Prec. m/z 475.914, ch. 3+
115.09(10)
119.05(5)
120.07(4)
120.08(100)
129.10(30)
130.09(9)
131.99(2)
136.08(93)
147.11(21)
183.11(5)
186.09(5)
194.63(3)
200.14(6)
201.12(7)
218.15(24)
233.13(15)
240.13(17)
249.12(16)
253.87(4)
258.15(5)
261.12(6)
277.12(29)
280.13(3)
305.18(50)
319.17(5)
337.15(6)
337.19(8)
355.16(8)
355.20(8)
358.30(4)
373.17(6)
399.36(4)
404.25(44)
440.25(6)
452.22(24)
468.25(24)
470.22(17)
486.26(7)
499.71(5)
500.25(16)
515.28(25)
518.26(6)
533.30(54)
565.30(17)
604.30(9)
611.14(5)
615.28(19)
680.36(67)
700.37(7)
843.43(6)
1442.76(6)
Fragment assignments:
- 120.08: immonium F
- 129.10: y1-H2O
- 130.09: y1-NH3
- 136.08: immonium Y
- 147.11: y1
- 200.14: y2-H2O
- 201.12: y2-NH3
- 218.15: y2
- 233.13: internal-PY-CO
- 240.13: b2-H2O
- 249.12: internal-FE-CO
- 258.15: b2
- 261.12: internal-PY
- 277.12: internal-FE
- 305.18: y3
- 355.16: b3-H2O
- 373.17: b3
- 404.25: y4
- 468.25: b4-H2O
- 486.26: b4
- 515.28: y5-H2O
- 533.30: y5
- 565.30: b5-H2O
- 680.36: y6
Sequence: EKDIPYFEVSAK [very high, 99%]
Elemental formula: C66H100N14O21; Calculated mass: 1424.7187 Da; Intensity explained: 77%; Protein: Ras-related protein Rab-7b (RAB7B, Q96AH8); Location: 144-155; Stretches of unproven order: E1-K2, P5-Y6

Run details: The specimen is from Homo sapiens. The digest was prepared with trypsin. Spectra were acquired by HCD fragmentation.